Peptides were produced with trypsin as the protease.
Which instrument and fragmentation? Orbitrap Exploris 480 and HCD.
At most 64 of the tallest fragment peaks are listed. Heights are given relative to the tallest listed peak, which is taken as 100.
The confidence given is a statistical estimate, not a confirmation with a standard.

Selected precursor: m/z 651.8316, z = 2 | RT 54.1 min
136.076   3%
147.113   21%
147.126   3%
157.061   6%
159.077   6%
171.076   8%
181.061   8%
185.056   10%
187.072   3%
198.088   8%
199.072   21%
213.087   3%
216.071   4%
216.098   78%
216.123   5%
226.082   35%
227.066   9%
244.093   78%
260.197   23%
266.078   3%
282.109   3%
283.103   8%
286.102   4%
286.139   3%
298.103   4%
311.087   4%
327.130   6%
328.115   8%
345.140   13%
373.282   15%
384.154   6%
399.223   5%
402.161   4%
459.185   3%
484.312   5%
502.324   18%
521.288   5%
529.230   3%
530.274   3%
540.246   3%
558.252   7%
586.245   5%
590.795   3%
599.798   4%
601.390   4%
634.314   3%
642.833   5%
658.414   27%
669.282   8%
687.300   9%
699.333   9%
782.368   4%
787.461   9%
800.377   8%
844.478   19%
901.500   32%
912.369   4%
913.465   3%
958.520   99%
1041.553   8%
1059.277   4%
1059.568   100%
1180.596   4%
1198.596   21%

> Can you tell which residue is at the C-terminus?
K, that is, lysine.

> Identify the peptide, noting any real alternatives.
  NETGGGEGVEILK - 0.99

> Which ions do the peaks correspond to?
147.113 is y1, 260.197 is y2, 373.282 is y3, 502.324 is y4, 601.390 is y5, 658.414 is y6, 787.461 is y7, 844.478 is y8, 901.500 is y9, 958.520 is y10, 1059.568 is y11, 244.093 is b2, 345.140 is b3, 402.161 is b4, 459.185 is b5, 484.312 is y4-H2O, 1041.553 is y11-H2O, 521.288 is y11-H2O 2+, 226.082 is b2-H2O, 227.066 is b2-NH3, 327.130 is b3-H2O, 328.115 is b3-NH3, 384.154 is b4-H2O, 912.369 is b10-H2O, 216.098 is a2, 159.077 is TG internal, 187.072 is GE internal, 286.139 is EGV internal, 399.223 is GVEI internal